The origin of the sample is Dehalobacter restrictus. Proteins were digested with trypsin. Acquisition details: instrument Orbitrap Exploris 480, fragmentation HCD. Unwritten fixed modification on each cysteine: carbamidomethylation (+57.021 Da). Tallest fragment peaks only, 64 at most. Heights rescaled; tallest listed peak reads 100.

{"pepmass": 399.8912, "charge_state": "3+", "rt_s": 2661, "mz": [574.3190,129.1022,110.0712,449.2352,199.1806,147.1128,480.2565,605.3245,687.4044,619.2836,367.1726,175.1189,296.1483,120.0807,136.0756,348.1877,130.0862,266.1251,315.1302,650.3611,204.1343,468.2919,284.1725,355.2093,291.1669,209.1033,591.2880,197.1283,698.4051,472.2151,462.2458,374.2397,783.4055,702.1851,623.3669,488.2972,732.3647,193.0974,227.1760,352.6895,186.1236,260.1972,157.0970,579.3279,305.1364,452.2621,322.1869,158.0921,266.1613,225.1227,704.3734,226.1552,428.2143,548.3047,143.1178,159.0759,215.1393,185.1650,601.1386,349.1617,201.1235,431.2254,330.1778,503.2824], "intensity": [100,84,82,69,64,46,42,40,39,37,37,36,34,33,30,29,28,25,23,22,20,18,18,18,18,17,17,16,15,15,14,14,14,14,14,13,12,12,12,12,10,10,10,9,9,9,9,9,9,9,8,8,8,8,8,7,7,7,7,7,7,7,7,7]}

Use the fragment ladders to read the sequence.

The uncharged mass of the precursor at m/z 399.8912 (3+) is 1196.652 Da.

Series: y; read from: C-terminus; start: water plus a proton (19.018):
y1 147.1128: +128.0950 = K
y2 204.1343: +57.0215 = G
y3 291.1669: +87.0326 = S
y4 348.1877: +57.0208 = G
y5 449.2352: +101.0475 = T
y6 548.3047: +99.0695 = V
y7 605.3245: +57.0198 = G
Going from the last y ion to the whole peptide (MH+): 592.33 = residues not identified by this step

From the N-terminus, the b series, with one proton (1.007) as its origin:
b2 266.1251: +265.1178 = possibly H + Q (order not shown)
b3 367.1726: +101.0475 = T
b4 480.2565: +113.0839 = L/I
b6 650.3611: +170.1046 = possibly A + V, or G + L/I (order not shown)

Given the precursor mass, the b ion at 480.2565 and the y ion at 605.3245 break bonds that are 113.09 apart: L/I

Result: [265.1178 Da]TLLGVTGSGK, incomplete where a mass is shown. Each L may be isoleucine.

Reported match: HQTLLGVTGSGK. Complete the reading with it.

265.1178 = HQ (calculated 265.117)
Calculated mass 1196.651 Da; observed 1196.652 Da.

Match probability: 99%
Fragment ions: y1-H2O at 129.1022 | immonium H at 110.0712 | y5 at 449.2352 | y1 at 147.1128 | b4 at 480.2565 | y7 at 605.3245 | b3 at 367.1726 | y4 at 348.1877 | y1-NH3 at 130.0862 | b2 at 266.1251 | b6 at 650.3611 | y2 at 204.1343 | y3 at 291.1669 | b4-H2O at 462.2458 | y2-H2O at 186.1236 | a4 at 452.2621 | y5 2+ at 225.1227 | y6 at 548.3047 | b3-H2O at 349.1617 | y5-H2O at 431.2254 | y4-H2O at 330.1778